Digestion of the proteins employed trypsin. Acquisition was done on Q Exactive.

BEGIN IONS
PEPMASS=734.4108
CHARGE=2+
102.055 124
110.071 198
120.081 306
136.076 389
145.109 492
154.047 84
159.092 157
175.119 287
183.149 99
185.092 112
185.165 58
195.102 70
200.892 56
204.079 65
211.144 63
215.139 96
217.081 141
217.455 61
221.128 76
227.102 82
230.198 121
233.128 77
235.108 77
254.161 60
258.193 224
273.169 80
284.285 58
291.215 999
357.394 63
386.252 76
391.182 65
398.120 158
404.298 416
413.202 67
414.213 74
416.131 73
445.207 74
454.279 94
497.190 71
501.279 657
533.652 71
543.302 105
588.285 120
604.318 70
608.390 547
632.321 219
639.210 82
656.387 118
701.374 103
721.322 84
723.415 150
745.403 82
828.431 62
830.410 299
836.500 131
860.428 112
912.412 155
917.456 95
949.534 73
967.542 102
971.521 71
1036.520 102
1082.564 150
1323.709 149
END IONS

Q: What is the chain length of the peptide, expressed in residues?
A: Residue count: 10.

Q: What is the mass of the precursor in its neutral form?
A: In daltons, 1466.807, from (m/z − 1.00728) × 2.

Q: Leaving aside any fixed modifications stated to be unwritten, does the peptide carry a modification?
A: Yes. Mods: an iTRAQ 4-plex tag on the N-terminus and an iTRAQ 4-plex tag on K10.

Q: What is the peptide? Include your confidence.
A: (itraq4)-LQDMLDGFIK(itraq4) 99%

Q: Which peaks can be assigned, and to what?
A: {"120.081": "imm. F", "145.109": "intact tag", "230.198": "a1", "258.193": "b1", "291.215": "y1", "386.252": "b2", "404.298": "y2", "501.279": "b3", "608.390": "y4", "632.321": "b4", "723.415": "y5", "745.403": "b5", "836.500": "y6", "860.428": "b6", "917.456": "b7", "949.534": "y7-H2O", "967.542": "y7", "1082.564": "y8"}

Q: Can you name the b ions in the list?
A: b1, b2, b3, b4, b5, b6 and b7.

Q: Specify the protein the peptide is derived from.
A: Eukaryotic translation initiation factor 5 (Eif5, P59325), residues 85 to 94.

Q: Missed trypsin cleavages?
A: None were missed.

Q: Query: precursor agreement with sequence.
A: Computed m/z 734.4096, giving +1.6 ppm error.